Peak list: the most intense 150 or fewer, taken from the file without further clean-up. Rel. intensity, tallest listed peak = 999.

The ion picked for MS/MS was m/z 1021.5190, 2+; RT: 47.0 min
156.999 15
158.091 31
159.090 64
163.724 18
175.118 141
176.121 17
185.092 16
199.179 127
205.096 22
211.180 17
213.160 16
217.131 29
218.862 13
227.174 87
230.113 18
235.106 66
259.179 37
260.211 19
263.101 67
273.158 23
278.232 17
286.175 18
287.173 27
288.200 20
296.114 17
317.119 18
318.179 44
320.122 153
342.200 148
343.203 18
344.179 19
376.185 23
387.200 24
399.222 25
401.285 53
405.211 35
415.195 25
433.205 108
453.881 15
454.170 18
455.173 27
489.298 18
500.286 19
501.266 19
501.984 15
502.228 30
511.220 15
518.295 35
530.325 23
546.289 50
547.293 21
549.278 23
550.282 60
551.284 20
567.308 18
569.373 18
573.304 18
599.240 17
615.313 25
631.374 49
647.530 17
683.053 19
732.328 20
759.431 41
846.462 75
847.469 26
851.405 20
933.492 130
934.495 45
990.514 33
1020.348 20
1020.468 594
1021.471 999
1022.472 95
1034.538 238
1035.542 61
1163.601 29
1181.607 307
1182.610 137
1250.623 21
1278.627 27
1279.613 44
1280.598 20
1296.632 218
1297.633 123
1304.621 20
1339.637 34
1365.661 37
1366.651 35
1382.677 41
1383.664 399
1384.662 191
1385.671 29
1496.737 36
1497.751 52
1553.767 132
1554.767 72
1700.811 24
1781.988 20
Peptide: ILDFGLSN(+0.98)FTSSQTELIR
Posterior probability: 99%
Precursor mass error: -6.5 ppm | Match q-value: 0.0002 | Taxon: Flavobacterium johnsoniae | Precursor neutral mass: 2041.023 Da | Residues the ladder does not order: none
Ions assigned:
158.091  y1-17
175.118  y1
176.121  y1 isotope
199.179  a2
205.096  int. FG
227.174  b2
230.113  int. QT
235.106  int. DF-28
263.101  int. DF
288.200  y2
318.179  int. FGL
320.122  int. DFG
342.200  b3
343.203  b3 isotope
344.179  int. TEL
376.185  int. LDF
401.285  y3
405.211  int. FGLS
433.205  int. LDFG
518.295  a5
530.325  y4
546.289  b5
547.293  b5 isotope
631.374  y5
759.431  y6
846.462  y7
847.469  y7 isotope
933.492  y8
934.495  y8 isotope
1034.538  y9
1035.542  y9 isotope
1163.601  y10-18
1181.607  y10
1182.610  y10 isotope
1278.627  y11-18
1279.613  y11-17
1296.632  y11
1297.633  y11 isotope
1365.661  y12-18
1383.664  y12
1384.662  y12 isotope
1385.671  y12 2nd isotope
1496.737  y13
1497.751  y13 isotope
1553.767  y14
1554.767  y14 isotope

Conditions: The sample was prepared from Flavobacterium johnsoniae UW101. Proteolysis was carried out with trypsin. Run on Orbitrap Fusion Lumos.